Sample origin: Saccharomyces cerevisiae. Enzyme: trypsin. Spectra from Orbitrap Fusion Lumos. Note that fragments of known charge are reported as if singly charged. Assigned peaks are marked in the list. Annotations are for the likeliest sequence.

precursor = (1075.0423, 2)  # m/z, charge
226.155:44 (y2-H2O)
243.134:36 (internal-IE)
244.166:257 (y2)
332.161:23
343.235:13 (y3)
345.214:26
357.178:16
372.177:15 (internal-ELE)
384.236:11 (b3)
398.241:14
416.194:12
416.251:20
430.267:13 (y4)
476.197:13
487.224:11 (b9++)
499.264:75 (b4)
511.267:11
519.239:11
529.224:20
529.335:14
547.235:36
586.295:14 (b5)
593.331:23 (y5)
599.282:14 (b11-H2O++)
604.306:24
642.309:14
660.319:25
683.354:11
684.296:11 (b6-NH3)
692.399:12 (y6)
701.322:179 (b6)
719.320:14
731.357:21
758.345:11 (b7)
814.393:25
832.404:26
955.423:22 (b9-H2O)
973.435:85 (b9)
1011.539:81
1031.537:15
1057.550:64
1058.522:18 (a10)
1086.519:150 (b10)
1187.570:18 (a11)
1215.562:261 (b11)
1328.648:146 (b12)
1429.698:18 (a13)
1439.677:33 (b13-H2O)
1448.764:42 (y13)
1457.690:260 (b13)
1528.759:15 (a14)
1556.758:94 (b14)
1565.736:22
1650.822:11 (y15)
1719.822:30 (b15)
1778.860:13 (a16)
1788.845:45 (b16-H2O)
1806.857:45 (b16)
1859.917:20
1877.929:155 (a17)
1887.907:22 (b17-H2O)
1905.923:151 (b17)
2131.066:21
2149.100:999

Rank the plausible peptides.
#1 RVQDSN(deam)GSQIELEVYSVPK | 0.99